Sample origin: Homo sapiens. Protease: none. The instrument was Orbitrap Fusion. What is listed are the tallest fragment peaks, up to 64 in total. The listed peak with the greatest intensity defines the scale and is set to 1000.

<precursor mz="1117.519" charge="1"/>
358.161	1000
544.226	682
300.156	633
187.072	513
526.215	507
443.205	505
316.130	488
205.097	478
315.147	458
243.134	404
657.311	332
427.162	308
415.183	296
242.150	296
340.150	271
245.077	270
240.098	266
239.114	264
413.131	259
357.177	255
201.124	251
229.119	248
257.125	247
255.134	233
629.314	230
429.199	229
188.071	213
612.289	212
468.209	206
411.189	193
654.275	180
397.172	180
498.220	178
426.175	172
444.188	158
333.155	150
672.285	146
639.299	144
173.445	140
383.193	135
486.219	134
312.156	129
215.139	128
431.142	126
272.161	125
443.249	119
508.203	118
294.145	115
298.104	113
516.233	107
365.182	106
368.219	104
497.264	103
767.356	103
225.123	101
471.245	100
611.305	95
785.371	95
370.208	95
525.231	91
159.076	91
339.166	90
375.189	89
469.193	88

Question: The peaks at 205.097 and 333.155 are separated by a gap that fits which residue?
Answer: Gap 128.058: glutamine (Q), residue mass 128.059.

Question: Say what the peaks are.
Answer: y1 at 205.097, y2 at 333.155, b2 at 187.072, b3 at 300.156, b4 at 429.199, b5 at 544.226, b6 at 657.311, b7 at 785.371, y2-H2O at 315.147, y3-H2O at 443.205, b4-H2O at 411.189, b5-H2O at 526.215, b6-H2O at 639.299, b7-H2O at 767.356, a2 at 159.076, a3 at 272.161, a5 at 516.233, a6 at 629.314, internal IED-H2O at 340.150, internal DLQ at 357.177, internal IED at 358.161, internal LQQ at 370.208, internal IEDL at 471.245, internal EDLQ at 486.219

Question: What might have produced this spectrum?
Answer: GEIEDLQQW
Reliability: firm, 99%

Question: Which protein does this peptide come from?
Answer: Dystonin (DST, Q03001), residues 6493 to 6501.

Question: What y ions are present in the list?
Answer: y1 and y2.